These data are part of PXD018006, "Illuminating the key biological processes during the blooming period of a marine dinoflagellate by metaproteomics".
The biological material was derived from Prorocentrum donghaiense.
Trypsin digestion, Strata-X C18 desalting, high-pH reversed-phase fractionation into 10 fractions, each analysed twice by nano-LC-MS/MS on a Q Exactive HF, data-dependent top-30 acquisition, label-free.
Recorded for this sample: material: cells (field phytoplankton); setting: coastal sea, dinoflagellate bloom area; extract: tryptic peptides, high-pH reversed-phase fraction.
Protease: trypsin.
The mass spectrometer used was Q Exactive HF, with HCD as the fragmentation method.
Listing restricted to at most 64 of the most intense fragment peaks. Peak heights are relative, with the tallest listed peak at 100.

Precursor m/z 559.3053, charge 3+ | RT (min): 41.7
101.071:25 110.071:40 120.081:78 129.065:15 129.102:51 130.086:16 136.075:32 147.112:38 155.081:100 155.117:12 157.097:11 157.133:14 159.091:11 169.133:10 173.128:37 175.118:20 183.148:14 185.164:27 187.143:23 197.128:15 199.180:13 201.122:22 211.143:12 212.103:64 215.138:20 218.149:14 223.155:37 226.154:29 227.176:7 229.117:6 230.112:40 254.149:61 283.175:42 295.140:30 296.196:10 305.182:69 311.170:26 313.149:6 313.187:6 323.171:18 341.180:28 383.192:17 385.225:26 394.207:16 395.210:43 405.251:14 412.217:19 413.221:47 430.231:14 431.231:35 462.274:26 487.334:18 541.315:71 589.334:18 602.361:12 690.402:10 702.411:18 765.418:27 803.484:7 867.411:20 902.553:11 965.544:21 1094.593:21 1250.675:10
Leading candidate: GATVPGVESLYDAIRK [0.99]
Modifications: none; Calculated monoisotopic mass: 1674.8941 Da; Precursor mass error: -0.0 ppm; Bonds covered: 9 of 15; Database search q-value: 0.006; Observed mass: 1674.894 Da; Stretches of unproven order: G1-A2, V4-P5, G6-V7, S9-L10, A13-R15
Peak annotations: 212.103 = b3-H2O; 254.149 = int. VPG; 129.102 = y1-H2O; 230.112 = b3; 147.112 = y1; 136.075 = Imm-Y; 765.418 = y6; 311.170 = b4-H2O; 101.071 = a2; 965.544 = y8; 1094.593 = y9; 487.334 = y4; 383.192 = int. PGVE; 130.086 = y1-NH3; 129.065 = b2; 602.361 = y5; 1250.675 = y11